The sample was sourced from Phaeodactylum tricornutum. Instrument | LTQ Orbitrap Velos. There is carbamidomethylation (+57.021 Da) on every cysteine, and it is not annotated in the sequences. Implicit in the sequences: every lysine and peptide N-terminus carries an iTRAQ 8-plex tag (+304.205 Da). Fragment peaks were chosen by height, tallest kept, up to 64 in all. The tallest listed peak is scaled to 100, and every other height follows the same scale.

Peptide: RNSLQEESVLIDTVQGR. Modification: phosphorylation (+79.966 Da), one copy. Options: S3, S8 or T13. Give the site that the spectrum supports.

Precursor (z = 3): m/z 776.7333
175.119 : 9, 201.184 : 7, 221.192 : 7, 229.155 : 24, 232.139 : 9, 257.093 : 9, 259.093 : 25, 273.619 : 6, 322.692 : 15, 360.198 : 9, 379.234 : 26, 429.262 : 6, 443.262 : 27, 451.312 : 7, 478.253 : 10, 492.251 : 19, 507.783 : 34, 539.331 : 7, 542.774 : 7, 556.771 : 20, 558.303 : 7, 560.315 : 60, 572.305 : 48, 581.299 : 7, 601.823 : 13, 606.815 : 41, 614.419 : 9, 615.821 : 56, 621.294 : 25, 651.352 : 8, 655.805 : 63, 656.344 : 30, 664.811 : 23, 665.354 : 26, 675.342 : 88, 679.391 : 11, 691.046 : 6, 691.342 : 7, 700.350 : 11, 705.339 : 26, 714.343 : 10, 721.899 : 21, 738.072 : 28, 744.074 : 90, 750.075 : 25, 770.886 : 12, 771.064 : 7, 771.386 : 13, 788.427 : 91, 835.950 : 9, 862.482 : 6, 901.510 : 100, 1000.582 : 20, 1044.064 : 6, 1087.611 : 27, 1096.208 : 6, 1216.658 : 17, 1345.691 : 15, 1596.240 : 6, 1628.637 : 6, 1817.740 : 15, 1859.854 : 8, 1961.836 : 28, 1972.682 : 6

Modified at S3: RNS[Phospho]LQEESVLIDTVQGR. Judged by b6^2 at 556.771, b7^2 at 621.294 and y10 at 1087.611, the fit is to S3 and not to S8. Checked against y6 at 675.342, y7 at 788.427 and y8 at 901.510: S3 fits, no fit for T13.

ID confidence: 99%
Annotation: 175.119 [y1], 232.139 [y2], 259.093 [int. EE], 322.692 [b3-H3PO4^2], 360.198 [y3], 379.234 [b4-H3PO4^2], 443.262 [b5-H3PO4^2], 492.251 [b5^2], 507.783 [b6-H3PO4^2], 556.771 [b6^2], 560.315 [y5], 572.305 [b7-H3PO4^2], 615.821 [b8-H3PO4^2], 621.294 [b7^2], 655.805 [b8-H2O^2], 664.811 [b8^2], 665.354 [b9-H3PO4^2], 675.342 [y6], 705.339 [b9-H2O^2], 714.343 [b9^2], 721.899 [b10-H3PO4^2], 744.074 [precursor-H3PO4^3], 770.886 [b10^2], 771.064 [precursor-NH3^3], 771.386 [precursor-NH3^3 iso1], 788.427 [y7], 835.950 [b12-H3PO4^2], 901.510 [y8], 1000.582 [y9], 1087.611 [y10], 1216.658 [y11], 1345.691 [y12]